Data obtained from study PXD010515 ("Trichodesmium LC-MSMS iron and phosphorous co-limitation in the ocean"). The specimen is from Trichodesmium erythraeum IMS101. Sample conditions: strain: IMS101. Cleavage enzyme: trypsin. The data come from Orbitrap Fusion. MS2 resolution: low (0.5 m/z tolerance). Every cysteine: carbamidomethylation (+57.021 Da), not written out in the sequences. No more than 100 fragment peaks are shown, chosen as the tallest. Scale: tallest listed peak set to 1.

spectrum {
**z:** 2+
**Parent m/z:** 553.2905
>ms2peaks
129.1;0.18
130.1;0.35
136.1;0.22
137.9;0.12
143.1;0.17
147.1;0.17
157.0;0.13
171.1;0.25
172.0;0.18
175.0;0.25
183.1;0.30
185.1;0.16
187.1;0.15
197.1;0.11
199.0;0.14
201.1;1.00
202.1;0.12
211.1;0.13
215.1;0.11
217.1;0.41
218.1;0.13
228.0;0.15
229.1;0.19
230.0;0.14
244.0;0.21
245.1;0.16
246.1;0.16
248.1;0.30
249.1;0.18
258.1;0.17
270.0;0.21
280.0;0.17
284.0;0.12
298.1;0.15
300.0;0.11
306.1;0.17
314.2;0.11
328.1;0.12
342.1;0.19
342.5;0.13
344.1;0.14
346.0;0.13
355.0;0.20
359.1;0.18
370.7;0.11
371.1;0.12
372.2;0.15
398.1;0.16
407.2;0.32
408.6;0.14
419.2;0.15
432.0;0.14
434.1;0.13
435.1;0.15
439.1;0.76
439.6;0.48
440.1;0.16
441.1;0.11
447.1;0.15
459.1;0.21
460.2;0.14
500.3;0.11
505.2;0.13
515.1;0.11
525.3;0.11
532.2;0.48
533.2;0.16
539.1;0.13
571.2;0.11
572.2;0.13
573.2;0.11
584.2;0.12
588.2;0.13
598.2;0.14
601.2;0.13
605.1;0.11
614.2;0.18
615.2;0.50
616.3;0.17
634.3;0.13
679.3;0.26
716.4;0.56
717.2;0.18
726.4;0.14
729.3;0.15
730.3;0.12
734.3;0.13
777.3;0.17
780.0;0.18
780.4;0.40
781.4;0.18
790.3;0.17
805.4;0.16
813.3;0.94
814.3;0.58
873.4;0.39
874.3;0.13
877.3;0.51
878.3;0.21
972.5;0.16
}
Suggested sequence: EVPTM[Oxidation]LLMR
How sure: firm, 99%
Other candidates: none in contention
Molecular formula: C47H84N12O14S2
Error: -0.6 ppm
Intensity explained: 24%
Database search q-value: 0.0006
From protein: Methyltransferase type 11 (Tery_2173, Q113B9)
Residues whose order the peaks leave open: E1-V2
Identified fragments: 175.0: y1, 306.1: y2, 419.2: y3, 532.2: y4, 679.3: y5, 780.4: y6, 877.3: y7, 439.1: y7^2, 229.1: b2, 157.0: y1-H2O, 211.1: b2-H2O, 201.1: a2, 298.1: a3, 533.2: y4+i, 781.4: y6+i, 878.3: y7+i